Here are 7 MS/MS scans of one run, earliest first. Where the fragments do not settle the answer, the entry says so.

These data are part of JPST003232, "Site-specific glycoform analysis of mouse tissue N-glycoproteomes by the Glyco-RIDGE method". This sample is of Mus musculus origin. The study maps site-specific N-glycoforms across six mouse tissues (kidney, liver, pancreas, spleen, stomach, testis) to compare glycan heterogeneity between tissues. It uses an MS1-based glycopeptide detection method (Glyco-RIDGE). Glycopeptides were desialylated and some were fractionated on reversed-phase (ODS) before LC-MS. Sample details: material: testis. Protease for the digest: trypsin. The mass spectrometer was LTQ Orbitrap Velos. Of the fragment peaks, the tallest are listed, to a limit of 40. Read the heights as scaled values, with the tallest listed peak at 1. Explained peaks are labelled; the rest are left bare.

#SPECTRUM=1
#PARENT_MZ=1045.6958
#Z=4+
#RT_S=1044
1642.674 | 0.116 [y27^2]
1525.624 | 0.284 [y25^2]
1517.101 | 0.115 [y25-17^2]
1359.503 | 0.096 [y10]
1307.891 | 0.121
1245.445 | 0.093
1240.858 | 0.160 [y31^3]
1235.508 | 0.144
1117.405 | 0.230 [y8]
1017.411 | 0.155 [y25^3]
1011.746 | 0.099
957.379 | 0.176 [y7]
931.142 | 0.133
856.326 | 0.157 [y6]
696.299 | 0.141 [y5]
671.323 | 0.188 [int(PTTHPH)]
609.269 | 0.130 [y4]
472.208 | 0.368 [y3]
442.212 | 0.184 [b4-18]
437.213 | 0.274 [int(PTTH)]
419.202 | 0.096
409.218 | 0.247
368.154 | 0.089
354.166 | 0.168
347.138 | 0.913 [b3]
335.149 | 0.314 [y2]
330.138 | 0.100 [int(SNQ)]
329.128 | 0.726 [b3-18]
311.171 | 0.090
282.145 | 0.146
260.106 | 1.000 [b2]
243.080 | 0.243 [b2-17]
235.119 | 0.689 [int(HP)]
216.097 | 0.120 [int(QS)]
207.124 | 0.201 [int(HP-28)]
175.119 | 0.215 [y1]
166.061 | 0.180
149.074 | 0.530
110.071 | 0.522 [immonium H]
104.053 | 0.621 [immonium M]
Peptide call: MQSLPTTHPHPHSSSRPQSHTSNQC(+57.02)NQC(+57.02)TC(+57.02)SHHC(+57.02)R
Est. probability: 90%

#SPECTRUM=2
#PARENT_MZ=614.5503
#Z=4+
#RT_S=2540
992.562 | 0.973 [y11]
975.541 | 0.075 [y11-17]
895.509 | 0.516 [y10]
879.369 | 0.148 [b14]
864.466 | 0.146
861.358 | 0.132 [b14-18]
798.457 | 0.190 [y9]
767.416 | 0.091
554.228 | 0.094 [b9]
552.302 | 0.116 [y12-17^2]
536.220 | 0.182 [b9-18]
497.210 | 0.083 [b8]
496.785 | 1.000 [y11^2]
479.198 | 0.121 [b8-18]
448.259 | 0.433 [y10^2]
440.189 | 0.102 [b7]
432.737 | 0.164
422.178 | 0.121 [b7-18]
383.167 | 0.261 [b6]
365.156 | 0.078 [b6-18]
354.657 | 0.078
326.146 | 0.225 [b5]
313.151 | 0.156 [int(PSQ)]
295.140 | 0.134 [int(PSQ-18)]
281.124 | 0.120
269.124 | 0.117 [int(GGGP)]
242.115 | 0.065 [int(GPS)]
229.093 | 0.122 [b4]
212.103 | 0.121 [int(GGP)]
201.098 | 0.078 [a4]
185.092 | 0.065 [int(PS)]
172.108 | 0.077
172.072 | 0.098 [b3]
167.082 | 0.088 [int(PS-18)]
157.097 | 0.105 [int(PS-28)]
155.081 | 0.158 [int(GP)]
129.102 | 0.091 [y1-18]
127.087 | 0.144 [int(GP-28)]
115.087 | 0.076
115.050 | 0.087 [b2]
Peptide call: GGGGPGGGGPGGGGASGGPSQPPGGGGPGIRK
Est. probability: 90%

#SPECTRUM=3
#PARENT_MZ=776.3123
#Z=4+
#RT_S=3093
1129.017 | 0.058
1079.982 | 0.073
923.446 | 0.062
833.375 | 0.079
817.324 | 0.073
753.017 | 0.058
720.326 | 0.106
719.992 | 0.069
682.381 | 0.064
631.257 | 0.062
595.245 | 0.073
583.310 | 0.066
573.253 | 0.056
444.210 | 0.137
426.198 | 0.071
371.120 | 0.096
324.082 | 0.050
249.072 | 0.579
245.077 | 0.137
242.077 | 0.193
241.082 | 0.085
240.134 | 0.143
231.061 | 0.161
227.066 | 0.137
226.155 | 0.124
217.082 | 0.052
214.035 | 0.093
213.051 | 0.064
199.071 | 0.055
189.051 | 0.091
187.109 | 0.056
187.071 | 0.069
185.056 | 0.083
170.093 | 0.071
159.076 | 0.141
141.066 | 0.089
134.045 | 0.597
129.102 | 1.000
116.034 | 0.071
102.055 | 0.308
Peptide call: unknown

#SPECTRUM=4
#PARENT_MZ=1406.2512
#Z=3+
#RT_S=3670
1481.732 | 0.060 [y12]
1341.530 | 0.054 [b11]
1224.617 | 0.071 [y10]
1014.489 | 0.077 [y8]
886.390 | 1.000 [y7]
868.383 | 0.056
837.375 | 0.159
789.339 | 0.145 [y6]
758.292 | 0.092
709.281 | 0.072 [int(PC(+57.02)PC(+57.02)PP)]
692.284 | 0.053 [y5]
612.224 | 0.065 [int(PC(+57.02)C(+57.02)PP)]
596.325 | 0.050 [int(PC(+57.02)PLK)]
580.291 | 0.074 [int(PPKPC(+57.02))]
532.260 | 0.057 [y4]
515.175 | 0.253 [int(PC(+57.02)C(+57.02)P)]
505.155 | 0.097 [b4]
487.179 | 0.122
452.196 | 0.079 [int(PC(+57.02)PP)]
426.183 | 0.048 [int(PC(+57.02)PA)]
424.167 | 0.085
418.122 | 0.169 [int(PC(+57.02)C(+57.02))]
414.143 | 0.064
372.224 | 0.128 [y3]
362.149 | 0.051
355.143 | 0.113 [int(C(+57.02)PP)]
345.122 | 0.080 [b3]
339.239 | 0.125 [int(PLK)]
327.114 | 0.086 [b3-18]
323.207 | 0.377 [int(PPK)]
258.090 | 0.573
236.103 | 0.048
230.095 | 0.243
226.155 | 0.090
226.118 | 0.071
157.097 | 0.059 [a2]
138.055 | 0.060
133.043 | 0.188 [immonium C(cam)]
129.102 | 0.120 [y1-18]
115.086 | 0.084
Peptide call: SPC(+57.02)C(+57.02)PPKPC(+57.02)PC(+57.02)PPPC(+57.02)PC(+57.02)PC(+57.02)PATC(+57.02)PC(+57.02)PLKPPC(+57.02)C(+57.02)PQK
Est. probability: 90%

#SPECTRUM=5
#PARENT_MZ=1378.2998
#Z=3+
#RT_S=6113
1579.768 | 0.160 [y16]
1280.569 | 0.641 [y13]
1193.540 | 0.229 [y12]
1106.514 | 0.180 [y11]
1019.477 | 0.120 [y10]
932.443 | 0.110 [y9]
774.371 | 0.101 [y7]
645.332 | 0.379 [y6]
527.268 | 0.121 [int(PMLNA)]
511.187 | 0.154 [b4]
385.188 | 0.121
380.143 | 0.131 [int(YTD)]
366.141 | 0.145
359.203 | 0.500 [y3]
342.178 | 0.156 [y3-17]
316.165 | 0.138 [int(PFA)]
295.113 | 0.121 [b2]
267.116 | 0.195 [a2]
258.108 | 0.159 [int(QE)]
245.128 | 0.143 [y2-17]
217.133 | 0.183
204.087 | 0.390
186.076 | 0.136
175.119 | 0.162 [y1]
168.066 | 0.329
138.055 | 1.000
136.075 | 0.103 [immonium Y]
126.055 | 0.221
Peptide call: MYTDIQEPMLNAAQEQFGGNPFASLVSSSSSAEGTQPSR
Est. probability: 90%

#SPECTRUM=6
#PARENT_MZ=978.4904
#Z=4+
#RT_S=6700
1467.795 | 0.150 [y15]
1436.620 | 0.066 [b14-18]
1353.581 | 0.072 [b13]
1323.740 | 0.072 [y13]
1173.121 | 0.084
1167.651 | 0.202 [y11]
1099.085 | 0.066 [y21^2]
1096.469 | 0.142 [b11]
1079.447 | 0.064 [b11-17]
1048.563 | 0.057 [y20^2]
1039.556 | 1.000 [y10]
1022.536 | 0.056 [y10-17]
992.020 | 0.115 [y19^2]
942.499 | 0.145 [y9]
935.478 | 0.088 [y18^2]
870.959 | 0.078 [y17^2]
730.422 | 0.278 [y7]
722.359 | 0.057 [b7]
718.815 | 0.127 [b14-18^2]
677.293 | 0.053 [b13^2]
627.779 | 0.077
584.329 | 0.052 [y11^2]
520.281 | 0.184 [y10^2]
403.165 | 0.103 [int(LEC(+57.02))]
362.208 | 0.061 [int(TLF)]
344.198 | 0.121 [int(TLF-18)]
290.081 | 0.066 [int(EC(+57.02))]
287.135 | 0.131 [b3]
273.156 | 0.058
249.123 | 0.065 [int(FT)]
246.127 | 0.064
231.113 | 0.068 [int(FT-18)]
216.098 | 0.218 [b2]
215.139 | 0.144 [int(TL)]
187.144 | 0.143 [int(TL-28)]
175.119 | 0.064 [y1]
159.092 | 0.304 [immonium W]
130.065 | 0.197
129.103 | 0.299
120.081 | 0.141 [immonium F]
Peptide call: TNAANIHSGDDWATLFTLLEC(+57.02)IGSGVKPPDALQATAR
Est. probability: 90%

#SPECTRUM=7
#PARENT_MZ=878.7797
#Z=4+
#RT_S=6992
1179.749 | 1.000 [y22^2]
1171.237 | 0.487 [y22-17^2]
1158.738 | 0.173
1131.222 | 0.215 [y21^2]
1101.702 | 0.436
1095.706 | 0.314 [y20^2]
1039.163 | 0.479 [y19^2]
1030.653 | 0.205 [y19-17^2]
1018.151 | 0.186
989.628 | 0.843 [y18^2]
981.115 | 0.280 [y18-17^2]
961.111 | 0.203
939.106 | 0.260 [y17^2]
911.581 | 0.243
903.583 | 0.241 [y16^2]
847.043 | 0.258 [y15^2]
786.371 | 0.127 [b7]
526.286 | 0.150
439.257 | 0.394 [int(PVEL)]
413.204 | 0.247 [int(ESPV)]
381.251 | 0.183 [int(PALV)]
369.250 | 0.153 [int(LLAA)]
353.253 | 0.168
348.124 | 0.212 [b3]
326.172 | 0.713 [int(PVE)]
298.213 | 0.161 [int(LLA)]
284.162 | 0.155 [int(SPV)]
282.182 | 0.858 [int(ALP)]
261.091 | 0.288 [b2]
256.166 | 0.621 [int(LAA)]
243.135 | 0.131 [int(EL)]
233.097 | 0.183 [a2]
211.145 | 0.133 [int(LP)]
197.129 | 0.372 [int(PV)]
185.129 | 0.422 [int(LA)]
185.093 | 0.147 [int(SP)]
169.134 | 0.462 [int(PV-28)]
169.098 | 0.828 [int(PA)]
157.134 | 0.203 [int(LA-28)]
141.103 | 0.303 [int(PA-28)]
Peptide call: MESPVELLAALPALVTALALLLAWLLLRRGAAR
Est. probability: 90%